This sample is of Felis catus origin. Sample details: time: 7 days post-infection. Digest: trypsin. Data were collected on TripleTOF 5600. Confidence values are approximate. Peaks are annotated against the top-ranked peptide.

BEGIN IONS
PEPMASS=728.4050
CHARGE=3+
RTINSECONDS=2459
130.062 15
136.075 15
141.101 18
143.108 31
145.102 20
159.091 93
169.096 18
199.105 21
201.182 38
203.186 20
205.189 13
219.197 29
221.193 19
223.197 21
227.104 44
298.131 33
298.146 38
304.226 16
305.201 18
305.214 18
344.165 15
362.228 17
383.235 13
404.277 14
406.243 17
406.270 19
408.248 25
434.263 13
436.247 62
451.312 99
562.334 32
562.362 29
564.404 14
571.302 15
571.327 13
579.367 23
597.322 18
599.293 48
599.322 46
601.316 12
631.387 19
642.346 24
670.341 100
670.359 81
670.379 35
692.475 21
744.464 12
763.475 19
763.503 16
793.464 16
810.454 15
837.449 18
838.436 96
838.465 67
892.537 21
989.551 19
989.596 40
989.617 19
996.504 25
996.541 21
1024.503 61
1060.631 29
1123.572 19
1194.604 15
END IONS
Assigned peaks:
y1 +K(itraq8): 451.312
y2 +Q: 579.367
y4 +AL: 763.503
y5 +E: 892.537
y6 +P: 989.596
y7 +A: 1060.631
b1 +(itraq8)-M: 436.247
b2 +Y: 599.322
b3 +A: 670.359
b5 +PA: 838.436
b6 +W: 1024.503
b7 +V: 1123.572
b8 +A: 1194.604
a1: 408.248
a2: 571.327
a3: 642.346
immonium Y: 136.075
immonium W: 159.091
Putative peptide: (itraq8)-MYAPAWVAPEALQK(itraq8)
Chance of being right: 99%
Modifications: an iTRAQ 8-plex tag on the N-terminus and an iTRAQ 8-plex tag on K14 | Elemental formula: C88[13C]14H159N23[15N]2O25S | Matched intensity: 41% | Backbone bonds with an ion: 11 of 13 | Neutral mass: 2182.193 Da | Residues whose order the peaks leave open: P4-A5, A11-L12